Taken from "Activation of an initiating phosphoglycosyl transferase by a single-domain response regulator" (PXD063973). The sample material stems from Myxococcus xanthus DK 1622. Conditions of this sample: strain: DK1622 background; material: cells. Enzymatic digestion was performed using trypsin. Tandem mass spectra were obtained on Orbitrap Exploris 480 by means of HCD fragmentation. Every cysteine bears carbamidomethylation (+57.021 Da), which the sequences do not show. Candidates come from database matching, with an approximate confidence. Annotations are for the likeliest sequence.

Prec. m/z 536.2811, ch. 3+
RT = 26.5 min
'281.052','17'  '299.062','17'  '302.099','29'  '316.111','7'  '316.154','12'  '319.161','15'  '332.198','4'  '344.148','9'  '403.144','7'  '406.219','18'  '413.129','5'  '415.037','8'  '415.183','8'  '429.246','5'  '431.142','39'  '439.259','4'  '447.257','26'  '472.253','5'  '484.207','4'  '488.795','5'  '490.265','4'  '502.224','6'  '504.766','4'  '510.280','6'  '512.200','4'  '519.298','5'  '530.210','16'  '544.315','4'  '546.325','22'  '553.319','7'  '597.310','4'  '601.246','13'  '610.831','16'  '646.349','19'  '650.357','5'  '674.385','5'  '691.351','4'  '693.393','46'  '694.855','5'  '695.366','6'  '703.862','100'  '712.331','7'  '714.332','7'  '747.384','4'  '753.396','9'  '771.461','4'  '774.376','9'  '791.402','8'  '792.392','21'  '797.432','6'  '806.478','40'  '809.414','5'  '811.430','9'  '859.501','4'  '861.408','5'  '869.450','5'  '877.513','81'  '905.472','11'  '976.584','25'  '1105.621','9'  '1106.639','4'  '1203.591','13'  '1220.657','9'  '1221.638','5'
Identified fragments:
703.862 y13++
877.513 y8
693.393 y6
806.478 y7
431.142 int(DADE)
302.099 int(DAD)
447.257 y4
976.584 y9
546.325 y5
646.349 y12++
610.831 y11++
319.161 y3
316.154 b3
344.148 int(DEV)
753.396 y14++
1220.657 y11
1105.621 y10
415.183 int(ADEV)
316.111 int(ADE)
553.319 y10++
429.246 y4-H2O
488.795 y9++
694.855 y13-H2O++
439.259 y8++
859.501 y8-H2O
484.207 b5-H2O
544.315 y10-H2O++
332.198 int(ALF)
490.265 int(FVKD)
Sequence: TVDADEVALFVKDGK
Probability correct: 99%
Modified residues: none; Precursor mass error: -2.2 ppm; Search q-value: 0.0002; Taxon: Myxococcus xanthus